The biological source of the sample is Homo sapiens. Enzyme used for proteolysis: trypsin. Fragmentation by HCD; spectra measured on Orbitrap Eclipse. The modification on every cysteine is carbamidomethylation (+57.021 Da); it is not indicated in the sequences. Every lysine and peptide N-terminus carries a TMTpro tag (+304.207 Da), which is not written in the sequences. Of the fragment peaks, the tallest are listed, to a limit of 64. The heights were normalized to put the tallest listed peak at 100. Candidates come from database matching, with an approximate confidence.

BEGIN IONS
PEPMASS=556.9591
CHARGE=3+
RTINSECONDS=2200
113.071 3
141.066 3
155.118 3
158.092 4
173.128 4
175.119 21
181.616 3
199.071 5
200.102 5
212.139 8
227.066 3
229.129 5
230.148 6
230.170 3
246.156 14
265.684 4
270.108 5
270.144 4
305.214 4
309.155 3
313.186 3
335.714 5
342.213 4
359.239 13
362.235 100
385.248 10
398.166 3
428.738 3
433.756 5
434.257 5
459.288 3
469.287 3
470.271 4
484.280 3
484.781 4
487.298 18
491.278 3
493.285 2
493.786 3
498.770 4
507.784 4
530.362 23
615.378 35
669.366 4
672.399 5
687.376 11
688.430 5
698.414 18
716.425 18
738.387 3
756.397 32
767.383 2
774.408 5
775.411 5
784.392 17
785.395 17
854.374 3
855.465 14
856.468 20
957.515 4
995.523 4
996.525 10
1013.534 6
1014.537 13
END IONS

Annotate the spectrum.
175.119 is y(1) +R, 246.156 is y(2) +A, 359.239 is y(3) +L, 487.298 is y(4) +Q, 687.376 is y(6) +EA, 854.374 is y(7) +S[Phospho], 362.235 is b(1) +G, 459.288 is b(2) +P, 615.378 is b(4) +VG, 716.425 is b(5) +T, 158.092 is y(1)-NH3, 229.129 is y(2)-NH3, 342.213 is y(3)-NH3, 469.287 is y(4)-H2O, 470.271 is y(4)-NH3, 669.366 is y(6)-H2O, 756.397 is y(7)-H3PO4, 855.465 is y(8)-H3PO4, 1013.534 is y(10)-H3PO4, 698.414 is b(5)-H2O, 530.362 is a(3), 688.430 is a(5), 200.102 is internal AQ, 313.186 is internal AQL, 305.214 is whole tag

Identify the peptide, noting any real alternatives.
GPVGTVS[Phospho]EAQLAR (99%)

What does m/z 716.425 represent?
m/z 716.425 is labelled b(5), which refers to the first 5 residues (GPVGT), charge 1+.